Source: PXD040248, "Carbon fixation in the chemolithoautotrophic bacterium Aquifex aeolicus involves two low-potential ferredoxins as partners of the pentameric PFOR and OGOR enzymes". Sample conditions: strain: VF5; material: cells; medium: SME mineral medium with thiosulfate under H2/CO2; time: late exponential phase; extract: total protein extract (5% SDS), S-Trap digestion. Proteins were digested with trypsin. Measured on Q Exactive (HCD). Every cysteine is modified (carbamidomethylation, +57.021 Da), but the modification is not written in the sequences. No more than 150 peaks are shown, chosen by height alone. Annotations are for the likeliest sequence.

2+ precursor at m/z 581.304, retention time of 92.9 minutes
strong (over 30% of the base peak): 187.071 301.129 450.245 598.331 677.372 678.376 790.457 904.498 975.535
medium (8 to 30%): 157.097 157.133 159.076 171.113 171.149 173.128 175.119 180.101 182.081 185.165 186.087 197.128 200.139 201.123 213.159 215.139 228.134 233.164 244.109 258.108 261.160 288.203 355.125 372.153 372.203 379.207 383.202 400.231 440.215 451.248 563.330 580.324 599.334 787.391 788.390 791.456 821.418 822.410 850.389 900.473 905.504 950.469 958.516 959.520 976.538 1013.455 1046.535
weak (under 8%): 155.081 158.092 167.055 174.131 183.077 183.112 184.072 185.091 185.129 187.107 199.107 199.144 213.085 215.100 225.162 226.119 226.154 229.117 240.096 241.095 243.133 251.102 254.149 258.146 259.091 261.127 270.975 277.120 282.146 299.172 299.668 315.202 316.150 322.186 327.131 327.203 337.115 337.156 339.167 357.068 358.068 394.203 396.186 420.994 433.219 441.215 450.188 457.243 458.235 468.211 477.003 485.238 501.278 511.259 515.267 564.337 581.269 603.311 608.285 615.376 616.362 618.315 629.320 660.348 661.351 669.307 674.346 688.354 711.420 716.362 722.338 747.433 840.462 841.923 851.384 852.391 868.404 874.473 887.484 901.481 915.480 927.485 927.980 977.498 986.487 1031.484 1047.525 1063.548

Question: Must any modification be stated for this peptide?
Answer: No, there is none to report.

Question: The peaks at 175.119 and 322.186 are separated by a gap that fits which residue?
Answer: The separation is 147.067, consistent with phenylalanine (F) at residue mass 147.068.

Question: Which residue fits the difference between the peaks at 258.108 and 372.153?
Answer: Subtraction gives 114.045, which matches the residue mass of asparagine (N) (114.043).

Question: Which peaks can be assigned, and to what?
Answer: {"175.12": "y1", "322.19": "y2", "379.21": "y3", "450.25": "y4", "563.33": "y5", "677.37": "y6", "790.46": "y7", "904.50": "y8", "975.54": "y9", "187.07": "b2", "258.11": "b3", "372.15": "b4", "485.24": "b5", "158.09": "y1-NH3", "433.22": "y4-NH3", "660.35": "y6-NH3", "958.52": "y9-NH3", "240.10": "b3-H2O", "355.13": "b4-NH3", "468.21": "b5-NH3", "822.41": "b9-H2O", "159.08": "a2", "457.24": "a5", "157.13": "int. IA-CO", "185.13": "int. IA", "186.09": "int. AN", "200.14": "int. NI-CO", "228.13": "int. NI", "299.17": "int. ANI", "451.25": "y4 13C", "564.34": "y5 13C", "661.35": "y6-NH3 13C", "678.38": "y6 13C", "791.46": "y7 13C", "905.50": "y8 13C", "976.54": "y9 13C"}

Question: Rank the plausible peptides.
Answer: GEANINIAGFR - confident, 99%

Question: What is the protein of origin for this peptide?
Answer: D-3-phosphoglycerate dehydrogenase (serA, O67741), residues 481 to 491.